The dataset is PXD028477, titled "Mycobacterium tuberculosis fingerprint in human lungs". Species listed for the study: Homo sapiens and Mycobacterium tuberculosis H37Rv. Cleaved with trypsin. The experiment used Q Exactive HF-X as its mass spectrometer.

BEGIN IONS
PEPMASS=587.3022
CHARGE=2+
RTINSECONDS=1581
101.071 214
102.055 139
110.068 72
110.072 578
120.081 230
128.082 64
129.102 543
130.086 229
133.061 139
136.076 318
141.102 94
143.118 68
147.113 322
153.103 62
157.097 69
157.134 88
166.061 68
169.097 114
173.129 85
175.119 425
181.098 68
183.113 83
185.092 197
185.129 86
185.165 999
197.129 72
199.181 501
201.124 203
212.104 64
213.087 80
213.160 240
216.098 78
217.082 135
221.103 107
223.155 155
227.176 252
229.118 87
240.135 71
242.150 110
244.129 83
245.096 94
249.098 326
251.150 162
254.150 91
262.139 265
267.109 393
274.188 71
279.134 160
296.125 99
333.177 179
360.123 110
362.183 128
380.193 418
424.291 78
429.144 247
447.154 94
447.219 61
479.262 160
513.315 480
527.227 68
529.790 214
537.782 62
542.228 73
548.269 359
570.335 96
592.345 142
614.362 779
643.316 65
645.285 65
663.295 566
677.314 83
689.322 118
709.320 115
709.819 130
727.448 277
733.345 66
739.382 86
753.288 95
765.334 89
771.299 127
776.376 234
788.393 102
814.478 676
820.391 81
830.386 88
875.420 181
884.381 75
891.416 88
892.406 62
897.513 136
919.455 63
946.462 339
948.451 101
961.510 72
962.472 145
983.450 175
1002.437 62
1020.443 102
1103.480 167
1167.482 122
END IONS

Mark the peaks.
175.12 = y(1), 185.09 = a(2), 213.09 = b(2), 240.14 = PAA internal, 242.15 = AAV internal, 274.19 = y(2), 296.13 = b(3)-CH4SO, 360.12 = b(3), 429.14 = b(4)-H2O, 447.15 = b(4), 513.32 = y(5), 529.79 = y(10)^2+, 542.23 = b(5)-H2O, 614.36 = y(6), 643.32 = PM(ox)SITP internal, 727.45 = y(7), 814.48 = y(8), 897.51 = y(9)-CH4SO, 961.51 = y(9)

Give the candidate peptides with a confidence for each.
DPM(ox)SITPAAVR - high
Likely interfering peptide: VIEHIM(ox)EDLDTNADK [z=3] - 147.11 = y(1), 213.16 = b(2), 262.14 = y(2), 333.18 = y(3), 447.22 = y(4), 479.26 = b(4), 548.27 = y(5), 592.35 = b(5), 663.30 = y(6), 739.38 = b(6), 776.38 = y(7), 983.45 = b(8), 1020.44 = y(9), 1167.48 = y(10)